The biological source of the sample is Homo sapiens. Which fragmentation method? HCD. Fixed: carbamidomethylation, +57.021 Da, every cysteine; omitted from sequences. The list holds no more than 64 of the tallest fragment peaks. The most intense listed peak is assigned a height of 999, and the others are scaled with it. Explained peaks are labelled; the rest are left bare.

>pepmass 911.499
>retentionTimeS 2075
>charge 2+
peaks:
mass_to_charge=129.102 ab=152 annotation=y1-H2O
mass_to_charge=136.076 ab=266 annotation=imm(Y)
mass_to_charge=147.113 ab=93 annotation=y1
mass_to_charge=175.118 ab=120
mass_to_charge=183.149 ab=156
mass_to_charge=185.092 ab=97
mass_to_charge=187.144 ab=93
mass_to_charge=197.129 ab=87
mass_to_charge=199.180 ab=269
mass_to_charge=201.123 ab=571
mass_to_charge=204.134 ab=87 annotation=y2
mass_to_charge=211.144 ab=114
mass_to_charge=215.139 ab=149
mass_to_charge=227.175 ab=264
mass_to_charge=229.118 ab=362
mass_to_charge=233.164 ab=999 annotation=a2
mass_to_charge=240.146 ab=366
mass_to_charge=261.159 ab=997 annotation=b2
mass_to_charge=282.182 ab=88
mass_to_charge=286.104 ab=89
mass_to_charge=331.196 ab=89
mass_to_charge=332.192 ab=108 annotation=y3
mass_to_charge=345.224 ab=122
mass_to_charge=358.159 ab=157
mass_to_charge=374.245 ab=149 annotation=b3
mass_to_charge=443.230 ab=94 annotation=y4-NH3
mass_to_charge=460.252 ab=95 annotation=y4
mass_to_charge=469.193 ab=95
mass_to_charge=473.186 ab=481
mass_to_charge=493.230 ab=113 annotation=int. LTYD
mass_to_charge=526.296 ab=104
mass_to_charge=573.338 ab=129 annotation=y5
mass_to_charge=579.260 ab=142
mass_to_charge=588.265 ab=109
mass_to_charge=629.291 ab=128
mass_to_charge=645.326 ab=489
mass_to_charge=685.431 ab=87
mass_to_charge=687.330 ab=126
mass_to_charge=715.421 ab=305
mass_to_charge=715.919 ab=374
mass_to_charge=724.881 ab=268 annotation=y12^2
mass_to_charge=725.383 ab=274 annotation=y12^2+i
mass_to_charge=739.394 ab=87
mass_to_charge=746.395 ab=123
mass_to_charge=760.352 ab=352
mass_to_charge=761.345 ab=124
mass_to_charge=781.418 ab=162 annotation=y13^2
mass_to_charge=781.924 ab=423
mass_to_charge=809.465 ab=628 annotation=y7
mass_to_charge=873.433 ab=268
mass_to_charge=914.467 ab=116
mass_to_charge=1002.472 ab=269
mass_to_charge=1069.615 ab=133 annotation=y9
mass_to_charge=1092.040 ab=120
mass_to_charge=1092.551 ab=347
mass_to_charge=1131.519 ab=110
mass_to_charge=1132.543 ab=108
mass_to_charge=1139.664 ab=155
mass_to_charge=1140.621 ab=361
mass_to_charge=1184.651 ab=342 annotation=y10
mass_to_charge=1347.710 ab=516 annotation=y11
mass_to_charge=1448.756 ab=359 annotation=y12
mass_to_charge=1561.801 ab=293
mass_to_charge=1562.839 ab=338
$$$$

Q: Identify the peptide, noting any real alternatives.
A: FILTYDFIHVIQQGK, probability 99%